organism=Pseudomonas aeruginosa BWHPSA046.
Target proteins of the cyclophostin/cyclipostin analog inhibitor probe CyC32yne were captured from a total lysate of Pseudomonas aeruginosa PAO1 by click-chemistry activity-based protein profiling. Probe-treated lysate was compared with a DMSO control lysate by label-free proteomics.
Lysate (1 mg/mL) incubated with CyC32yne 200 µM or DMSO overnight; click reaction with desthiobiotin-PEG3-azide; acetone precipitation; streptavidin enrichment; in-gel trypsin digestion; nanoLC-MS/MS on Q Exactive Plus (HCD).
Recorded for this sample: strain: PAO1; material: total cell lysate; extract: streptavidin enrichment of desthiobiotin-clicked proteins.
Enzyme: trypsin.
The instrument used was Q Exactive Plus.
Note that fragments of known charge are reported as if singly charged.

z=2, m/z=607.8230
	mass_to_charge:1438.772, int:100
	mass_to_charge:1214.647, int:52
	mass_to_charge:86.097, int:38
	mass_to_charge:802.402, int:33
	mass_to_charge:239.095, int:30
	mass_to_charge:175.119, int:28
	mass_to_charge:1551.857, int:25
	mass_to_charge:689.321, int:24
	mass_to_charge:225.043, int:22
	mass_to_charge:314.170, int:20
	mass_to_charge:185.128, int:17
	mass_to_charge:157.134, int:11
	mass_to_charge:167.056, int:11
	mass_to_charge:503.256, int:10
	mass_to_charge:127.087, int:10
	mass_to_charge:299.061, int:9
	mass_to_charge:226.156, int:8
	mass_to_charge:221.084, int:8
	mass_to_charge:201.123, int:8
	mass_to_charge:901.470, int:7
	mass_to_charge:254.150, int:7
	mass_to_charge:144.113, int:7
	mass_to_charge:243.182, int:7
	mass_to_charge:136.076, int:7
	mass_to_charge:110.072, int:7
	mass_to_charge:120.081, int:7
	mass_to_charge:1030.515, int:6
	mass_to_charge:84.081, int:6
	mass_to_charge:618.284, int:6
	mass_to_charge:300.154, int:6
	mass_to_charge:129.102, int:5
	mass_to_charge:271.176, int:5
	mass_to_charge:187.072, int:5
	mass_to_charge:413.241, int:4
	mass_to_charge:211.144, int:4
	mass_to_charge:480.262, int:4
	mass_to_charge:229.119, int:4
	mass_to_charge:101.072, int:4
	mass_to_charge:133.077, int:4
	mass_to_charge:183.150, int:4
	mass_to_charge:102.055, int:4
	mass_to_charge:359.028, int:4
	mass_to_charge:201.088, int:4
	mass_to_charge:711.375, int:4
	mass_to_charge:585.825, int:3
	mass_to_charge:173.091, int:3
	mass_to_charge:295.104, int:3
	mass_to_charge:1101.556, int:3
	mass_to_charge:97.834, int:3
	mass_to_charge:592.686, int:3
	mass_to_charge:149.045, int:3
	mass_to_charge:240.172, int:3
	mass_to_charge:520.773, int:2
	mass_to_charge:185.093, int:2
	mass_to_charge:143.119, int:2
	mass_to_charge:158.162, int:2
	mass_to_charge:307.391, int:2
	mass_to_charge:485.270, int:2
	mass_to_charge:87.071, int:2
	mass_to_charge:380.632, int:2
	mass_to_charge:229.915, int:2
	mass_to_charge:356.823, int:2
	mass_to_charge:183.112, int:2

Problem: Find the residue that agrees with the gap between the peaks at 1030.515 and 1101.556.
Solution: The observed gap, 71.041, agrees with the residue mass of alanine (A), 71.037.

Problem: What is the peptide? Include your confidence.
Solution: LAEVLADQAER
Estimated confidence: 0.99

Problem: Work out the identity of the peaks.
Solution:
86.097: imm L/I
101.072: imm Q
102.055: imm E
157.134: a2
175.119: y1
185.128: b2
300.154: internal-AEV
314.170: b3
413.241: b4
503.256: y4
618.284: y5
689.321: y6
802.402: y7
901.470: y8
1030.515: y9
1101.556: y10

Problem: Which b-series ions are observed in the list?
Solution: b2, b3 and b4.

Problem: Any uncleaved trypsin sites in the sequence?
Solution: There are none.